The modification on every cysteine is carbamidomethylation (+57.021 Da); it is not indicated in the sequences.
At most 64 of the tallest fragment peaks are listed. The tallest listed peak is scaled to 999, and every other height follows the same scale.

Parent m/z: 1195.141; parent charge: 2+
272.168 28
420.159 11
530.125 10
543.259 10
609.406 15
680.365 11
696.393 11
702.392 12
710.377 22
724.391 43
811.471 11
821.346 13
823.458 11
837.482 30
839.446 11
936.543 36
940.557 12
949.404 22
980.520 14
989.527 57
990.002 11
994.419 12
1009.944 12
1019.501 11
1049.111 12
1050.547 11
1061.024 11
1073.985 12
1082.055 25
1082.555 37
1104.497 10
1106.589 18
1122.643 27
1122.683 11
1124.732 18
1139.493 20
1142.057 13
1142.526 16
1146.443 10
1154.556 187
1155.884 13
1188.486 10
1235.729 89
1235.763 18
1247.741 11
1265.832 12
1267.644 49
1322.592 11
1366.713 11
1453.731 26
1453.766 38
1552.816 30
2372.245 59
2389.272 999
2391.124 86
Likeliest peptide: LIGEPDLVVSVIPNNSNENIPR
Probability: 90%
Mods: none
Intensity explained: 68%
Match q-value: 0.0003
Source protein: RecQ-mediated genome instability protein 1 (RMI1, Q9H9A7)
Observed mass: 2388.267 Da
Explained peaks: 272.168 = y2+ | 1154.556 = y10+ | 1267.644 = y11+ | 1366.713 = y12+ | 1453.731 = y13+ | 1552.816 = y14+ | 1082.055 = y20++ | 837.482 = b8+ | 936.543 = b9+ | 1122.643 = b11+ | 1235.729 = b12+ | 980.520 = y18-NH3++ | 2389.272 = parent+ | 1082.555 = y20++ M+1

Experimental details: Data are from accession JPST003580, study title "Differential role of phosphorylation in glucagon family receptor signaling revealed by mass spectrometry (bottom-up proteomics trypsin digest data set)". Species of origin: Homo sapiens. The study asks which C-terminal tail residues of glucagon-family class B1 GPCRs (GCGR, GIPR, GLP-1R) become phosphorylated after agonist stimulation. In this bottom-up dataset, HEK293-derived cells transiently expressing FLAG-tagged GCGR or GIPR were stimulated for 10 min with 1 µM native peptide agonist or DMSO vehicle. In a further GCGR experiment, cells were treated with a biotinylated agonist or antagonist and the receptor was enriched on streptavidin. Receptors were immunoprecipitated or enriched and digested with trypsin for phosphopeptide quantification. Sample details: strain: FreeStyle 293-F; material: cells; treatment: biotinylated GCGR antagonist; dose: 1 µM; time: 10 min. Digest: trypsin.